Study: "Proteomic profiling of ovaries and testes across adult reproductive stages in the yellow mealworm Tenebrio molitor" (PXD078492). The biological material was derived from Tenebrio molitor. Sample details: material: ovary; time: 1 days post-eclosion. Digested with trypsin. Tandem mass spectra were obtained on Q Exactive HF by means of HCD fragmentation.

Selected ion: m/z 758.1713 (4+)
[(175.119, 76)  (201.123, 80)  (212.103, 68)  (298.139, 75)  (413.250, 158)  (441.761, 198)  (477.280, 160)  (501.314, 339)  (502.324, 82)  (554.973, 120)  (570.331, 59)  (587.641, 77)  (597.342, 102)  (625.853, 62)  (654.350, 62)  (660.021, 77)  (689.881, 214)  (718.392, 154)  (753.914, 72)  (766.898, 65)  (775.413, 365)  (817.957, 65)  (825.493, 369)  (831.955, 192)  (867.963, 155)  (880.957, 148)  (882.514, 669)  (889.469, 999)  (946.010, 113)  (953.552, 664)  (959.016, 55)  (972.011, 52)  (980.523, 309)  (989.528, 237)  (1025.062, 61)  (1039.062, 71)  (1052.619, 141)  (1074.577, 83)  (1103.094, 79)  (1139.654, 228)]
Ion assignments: 175.119 y1 +R, 501.314 y4 +PTK, 825.493 y7 +PNI, 413.250 y7^2, 882.514 y8 +G, 441.761 y8^2, 953.552 y9 +A, 477.280 y9^2, 1052.619 y10 +V, 1139.654 y11 +S, 570.331 y11^2, 597.342 b11^2, 625.853 b12^2 +G, 689.881 b13^2 +Q, 718.392 b14^2 +G, 775.413 b15^2 +N, 831.955 b16^2 +L, 554.973 b16^3, 889.469 b17^2 +D, 946.010 b18^2 +I, 989.528 b19^2 +S, 660.021 b19^3, 1039.062 b20^2 +V, 1074.577 b21^2 +A, 1103.094 b22^2 +G, 766.898 b15-NH3^2, 880.957 b17-NH3^2, 980.523 b19-H2O^2, 753.914 parent-NH3^4, 201.123 internal IS, 212.103 internal PN
Putative IDs:
1) [+43.0058]-RVVISRPTGPSGQGNLDISVAGPNIPTKR (prob. 0.35)
Observed mass: 3028.656 Da